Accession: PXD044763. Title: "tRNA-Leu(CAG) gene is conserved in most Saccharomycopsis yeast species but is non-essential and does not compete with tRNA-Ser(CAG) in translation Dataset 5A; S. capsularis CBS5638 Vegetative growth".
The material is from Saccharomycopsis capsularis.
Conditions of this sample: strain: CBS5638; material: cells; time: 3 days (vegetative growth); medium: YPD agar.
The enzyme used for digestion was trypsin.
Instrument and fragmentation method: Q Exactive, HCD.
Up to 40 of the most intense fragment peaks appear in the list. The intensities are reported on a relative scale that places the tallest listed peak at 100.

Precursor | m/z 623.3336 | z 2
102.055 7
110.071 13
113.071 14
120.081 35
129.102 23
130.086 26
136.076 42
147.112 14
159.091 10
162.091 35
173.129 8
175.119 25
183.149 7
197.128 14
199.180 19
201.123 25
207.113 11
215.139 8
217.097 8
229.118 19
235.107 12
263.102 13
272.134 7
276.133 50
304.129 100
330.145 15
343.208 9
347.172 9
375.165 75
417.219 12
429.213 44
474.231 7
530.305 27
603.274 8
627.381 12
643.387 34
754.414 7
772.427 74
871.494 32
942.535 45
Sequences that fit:
#1 (+26.02)-YNAVEILQNR | fairly high, 90%
Modified residues: an acetaldehyde adduct on the N-terminus
Calculated monoisotopic mass: 1244.6513 Da
Precursor mass error: +1.1 ppm
Backbone bonds with an ion: 7 of 9
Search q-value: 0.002
Protein: Plasma membrane ATPase (DASC09_048750, A0AAV5QTI6)
Protein positions: 598-607
Order not shown by the fragments: Y1-N2, Q8-N9
Fragment matches: 102.055 (imm. E); 136.076 (imm. Y); 162.091 (a1); 175.119 (y1); 201.123 (internal VE-28); 229.118 (internal VE); 272.134 (y2-17); 276.133 (a2); 304.129 (b2); 347.172 (a3); 375.165 (b3); 417.219 (y3); 474.231 (b4); 530.305 (y4); 603.274 (b5); 643.387 (y5); 754.414 (y6-18); 772.427 (y6); 871.494 (y7); 942.535 (y8)